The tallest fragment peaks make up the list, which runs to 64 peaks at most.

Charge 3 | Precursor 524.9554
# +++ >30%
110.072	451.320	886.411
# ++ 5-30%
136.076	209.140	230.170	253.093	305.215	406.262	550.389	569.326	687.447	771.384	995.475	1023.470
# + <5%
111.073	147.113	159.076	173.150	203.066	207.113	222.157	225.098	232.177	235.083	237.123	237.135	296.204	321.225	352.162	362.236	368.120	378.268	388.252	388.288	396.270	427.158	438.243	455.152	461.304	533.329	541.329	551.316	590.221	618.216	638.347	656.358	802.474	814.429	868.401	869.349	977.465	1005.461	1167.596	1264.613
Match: [TMTpro]-TYSDDHVK[TMTpro]
Match probability: 0.99
Lower-ranked matches: none close
Modifications: a TMTpro tag on the N-terminus and a TMTpro tag on K8; Elemental formula: C57[13C]14H111N13[15N]4O22; Calculated monoisotopic mass: 1571.8441 Da; Precursor mass error: +0.2 ppm; Share of listed intensity explained: 86%; Bond coverage: 7 of 7; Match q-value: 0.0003; Source protein: Exportin-T (XPOT, O43592); Residues: 46-53; Neutral mass: 1571.844 Da; Order not shown by the fragments: none
Labelled peaks: y1 = 451.32; y2 = 550.39; y3 = 687.45; y4 = 802.47; y7 = 1167.60; b1 = 406.26; b2 = 569.33; b3 = 656.36; b4 = 771.38; b5 = 886.41; b6 = 1023.47; b2-H2O = 551.32; b3-H2O = 638.35; b5-H2O = 868.40; b6-H2O = 1005.46; a1 = 378.27; a2 = 541.33; a6 = 995.48; int SD = 203.07; int HV-CO = 209.14; int DH-CO = 225.10; int HV = 237.14; int DH = 253.09; int DHV = 352.16; int DDH = 368.12; int SDDH = 455.15; imm. H = 110.07; imm. Y = 136.08; tag ion = 305.22; imm. H 13C = 111.07

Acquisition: Source species: Homo sapiens. Sample details: strain: HepaRG. Proteins were proteolysed with trypsin.